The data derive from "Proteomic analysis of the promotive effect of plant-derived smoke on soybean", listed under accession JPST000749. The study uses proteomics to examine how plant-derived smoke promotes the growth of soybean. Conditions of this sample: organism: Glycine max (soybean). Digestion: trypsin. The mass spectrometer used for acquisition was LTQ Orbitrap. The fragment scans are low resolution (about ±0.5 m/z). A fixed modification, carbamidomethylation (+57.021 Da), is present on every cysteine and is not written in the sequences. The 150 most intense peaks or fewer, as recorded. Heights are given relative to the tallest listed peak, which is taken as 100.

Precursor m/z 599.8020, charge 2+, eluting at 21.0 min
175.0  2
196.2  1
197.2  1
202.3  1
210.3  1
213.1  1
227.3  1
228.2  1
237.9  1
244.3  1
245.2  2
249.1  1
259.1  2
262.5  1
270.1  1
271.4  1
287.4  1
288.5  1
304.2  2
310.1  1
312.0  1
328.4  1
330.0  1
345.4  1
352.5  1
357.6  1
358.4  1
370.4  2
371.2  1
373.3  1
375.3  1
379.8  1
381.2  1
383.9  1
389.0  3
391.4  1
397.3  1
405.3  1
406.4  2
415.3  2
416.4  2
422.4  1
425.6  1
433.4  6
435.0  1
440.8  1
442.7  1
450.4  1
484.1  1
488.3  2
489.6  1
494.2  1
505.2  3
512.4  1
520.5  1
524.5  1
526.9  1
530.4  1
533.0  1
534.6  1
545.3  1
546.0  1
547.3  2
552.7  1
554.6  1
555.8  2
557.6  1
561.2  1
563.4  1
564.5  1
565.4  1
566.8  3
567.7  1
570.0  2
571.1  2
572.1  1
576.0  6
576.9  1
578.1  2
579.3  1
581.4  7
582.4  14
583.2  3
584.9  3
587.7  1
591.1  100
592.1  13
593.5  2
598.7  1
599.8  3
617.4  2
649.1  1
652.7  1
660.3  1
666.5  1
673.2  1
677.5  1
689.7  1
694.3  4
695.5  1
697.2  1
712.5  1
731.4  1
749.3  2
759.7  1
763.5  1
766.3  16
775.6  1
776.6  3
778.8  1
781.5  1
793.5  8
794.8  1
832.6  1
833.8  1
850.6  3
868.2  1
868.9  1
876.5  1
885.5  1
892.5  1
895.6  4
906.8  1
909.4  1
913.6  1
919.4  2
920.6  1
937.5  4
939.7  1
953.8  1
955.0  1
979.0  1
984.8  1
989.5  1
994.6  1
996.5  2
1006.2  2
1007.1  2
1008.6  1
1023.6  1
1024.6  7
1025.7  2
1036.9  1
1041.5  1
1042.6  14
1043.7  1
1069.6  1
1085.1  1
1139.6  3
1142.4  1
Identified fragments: 591.1 is p-H2O++, 766.3 is y7, 1042.6 is y9, 793.5 is b6, 433.4 is b3, 937.5 is b8, 895.6 is y8, 694.3 is b5, 505.2 is y5, 850.6 is b7, 776.6 is b6-NH3, 245.2 is y2-NH3, 996.5 is a9, 304.2 is b2, 406.4 is y4, 1043.7 is y9 iso1
Assignment: RFENFVGSSR
Match confidence: 99%
Modifications: none; Molecular formula: C52H79N17O16; Calculated monoisotopic mass: 1197.5891 Da; Precursor error: +0.3 ppm; Intensity explained: 50%; Cleavages seen: 7 of 9; Measured neutral mass: 1197.589 Da